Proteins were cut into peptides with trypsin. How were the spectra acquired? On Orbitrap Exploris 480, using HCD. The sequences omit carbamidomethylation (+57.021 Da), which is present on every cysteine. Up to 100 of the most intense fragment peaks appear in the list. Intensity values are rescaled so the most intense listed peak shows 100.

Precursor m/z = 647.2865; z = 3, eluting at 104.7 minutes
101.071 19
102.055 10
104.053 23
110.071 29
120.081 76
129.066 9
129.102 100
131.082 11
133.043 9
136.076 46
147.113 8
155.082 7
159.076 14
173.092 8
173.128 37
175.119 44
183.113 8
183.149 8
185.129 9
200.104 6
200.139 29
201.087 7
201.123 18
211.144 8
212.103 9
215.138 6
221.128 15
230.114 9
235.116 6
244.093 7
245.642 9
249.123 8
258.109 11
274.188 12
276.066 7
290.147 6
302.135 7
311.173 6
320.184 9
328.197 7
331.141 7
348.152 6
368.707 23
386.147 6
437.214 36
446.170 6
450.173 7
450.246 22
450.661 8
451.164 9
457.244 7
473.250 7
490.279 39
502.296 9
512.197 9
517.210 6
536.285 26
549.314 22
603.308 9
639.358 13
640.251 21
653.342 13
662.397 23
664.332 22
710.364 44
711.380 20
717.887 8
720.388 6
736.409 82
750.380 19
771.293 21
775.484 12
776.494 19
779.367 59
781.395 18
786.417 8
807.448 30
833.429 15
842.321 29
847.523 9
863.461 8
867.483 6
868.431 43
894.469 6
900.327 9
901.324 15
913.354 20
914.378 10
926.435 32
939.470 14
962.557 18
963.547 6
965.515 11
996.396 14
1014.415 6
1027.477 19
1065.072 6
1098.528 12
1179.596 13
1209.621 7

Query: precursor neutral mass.
With 1.00728 as the proton mass, (m/z − 1.00728) × 3 = 1938.838 Da.

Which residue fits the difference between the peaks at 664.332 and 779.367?
Between the peaks lies a gap of 115.035, matching aspartate (D), for which the residue mass is 115.027.

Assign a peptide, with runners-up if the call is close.
DMHQQMAATFDQVFDR - confident

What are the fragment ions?
101.071	immonium Q
104.053	immonium M
110.071	immonium H
120.081	immonium F
175.119	y1
290.147	y2
331.141	int(QMA)
386.147	b6 2+
437.214	y3
512.197	b4
536.285	y4
640.251	b5
664.332	y5
771.293	b6
779.367	y6
842.321	b7
913.354	b8
926.435	y7
996.396	b9-H2O
1014.415	b9
1027.477	y8
1098.528	y9
Another precursor seems to contribute: AKQEPLTVFHSALENIAPHVEVR (4+), giving b2 200.139, y2 274.188, b3 328.197, y4 502.296, y5 639.358, y6 736.409, y7 807.448